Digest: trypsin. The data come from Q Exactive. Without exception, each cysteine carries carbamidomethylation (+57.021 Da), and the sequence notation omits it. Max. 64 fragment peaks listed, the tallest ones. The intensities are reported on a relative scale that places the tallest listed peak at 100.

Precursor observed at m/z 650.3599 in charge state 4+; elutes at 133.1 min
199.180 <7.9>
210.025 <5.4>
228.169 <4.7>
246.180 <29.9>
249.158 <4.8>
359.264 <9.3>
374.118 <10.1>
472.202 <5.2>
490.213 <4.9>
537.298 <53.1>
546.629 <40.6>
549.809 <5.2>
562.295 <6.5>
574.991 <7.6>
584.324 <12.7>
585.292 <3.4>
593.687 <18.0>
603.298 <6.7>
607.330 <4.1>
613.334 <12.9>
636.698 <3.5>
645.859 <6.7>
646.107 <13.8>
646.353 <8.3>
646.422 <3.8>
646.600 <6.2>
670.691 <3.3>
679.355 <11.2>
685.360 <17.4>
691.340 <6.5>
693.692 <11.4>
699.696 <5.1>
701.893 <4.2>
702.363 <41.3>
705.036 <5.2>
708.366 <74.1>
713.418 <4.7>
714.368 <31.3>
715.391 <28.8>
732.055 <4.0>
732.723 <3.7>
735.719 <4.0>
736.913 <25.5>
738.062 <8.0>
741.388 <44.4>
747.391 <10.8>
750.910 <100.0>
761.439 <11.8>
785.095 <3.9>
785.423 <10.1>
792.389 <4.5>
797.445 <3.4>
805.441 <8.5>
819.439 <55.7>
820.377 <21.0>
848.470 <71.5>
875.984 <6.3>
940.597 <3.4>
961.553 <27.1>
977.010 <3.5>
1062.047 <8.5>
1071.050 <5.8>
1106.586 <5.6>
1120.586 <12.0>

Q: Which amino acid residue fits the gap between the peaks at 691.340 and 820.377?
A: A residue mass of 129.043, that of glutamate (E), matches the observed gap of 129.037.

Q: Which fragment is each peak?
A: 228.169 (y2-18), 246.180 (y2), 359.264 (y3), 546.629 (b13^3+), 549.809 (y10^2+), 562.295 (b4), 584.324 (b14^3+), 593.687 (y16^3+), 613.334 (b15^3+), 636.698 (y17^3+), 645.859 (p-18^4+), 646.107 (p-17^4+), 646.353 (p-17^4+ iso1), 646.600 (p-17^4+ iso2), 685.360 (b17^3+), 691.340 (b5), 714.368 (b18^3+), 715.391 (b11^2+), 747.391 (b19^3+), 750.910 (b12^2+), 761.439 (y7), 792.389 (a6), 819.439 (b13^2+), 820.377 (b6), 848.470 (y8), 875.984 (b14^2+), 961.553 (y9), 977.010 (b16^2+), 1062.047 (b18-18^2+), 1071.050 (b18^2+), 1120.586 (b19^2+)

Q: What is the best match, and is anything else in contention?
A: RLYEEEIRVLQAHISDTSVIVK (0.99)